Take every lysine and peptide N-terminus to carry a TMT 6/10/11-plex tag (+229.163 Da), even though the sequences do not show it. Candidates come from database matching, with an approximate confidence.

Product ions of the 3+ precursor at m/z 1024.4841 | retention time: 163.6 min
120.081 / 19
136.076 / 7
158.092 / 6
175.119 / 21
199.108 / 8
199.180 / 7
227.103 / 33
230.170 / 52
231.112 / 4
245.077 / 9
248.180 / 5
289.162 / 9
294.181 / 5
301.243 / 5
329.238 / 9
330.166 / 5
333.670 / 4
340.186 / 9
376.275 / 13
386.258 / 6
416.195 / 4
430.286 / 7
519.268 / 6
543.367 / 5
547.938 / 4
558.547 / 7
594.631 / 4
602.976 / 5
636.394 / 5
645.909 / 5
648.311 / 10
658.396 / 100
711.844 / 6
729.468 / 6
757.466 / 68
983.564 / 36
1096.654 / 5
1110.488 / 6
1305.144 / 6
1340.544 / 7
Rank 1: VTIDVPELIDEDVDDAEFDEFM(ox)GGR
Certainty: 0.90
Other candidates: none in contention
Theoretical neutral mass: 3070.4168 Da | Error: +4.5 ppm | Matched intensity: 82% | Backbone bonds with an ion: 9 of 24 | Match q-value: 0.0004 | Neutral mass: 3070.430 Da | Order not shown by the fragments: P6-E7, I9-M22
Peak annotations: 120.081: imm(F), 158.092: y1-NH3, 175.119: y1, 199.108: int(PE-CO), 227.103: int(PE), 230.170: cleaved tag, 245.077: int(DE), 289.162: y3, 301.243: a1, 329.238: b1, 330.166: int(TID), 340.186: int(PEL), 430.286: b2, 519.268: y5-CH4SO, 543.367: b3, 648.311: y6-CH4SO, 658.396: b4, 729.468: a5, 757.466: b5, 983.564: b7, 1096.654: b8, 1110.488: y10-CH4SO, 1340.544: y12-CH4SO

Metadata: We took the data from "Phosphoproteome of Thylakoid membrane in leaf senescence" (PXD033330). Sample species: Arabidopsis thaliana. The sample: material: leaf thylakoid membrane; extract: phosphopeptides (Fe3+-NTA IMAC enrichment); fraction: 03. Cleavage enzyme: trypsin. The instrument in this experiment was Q Exactive.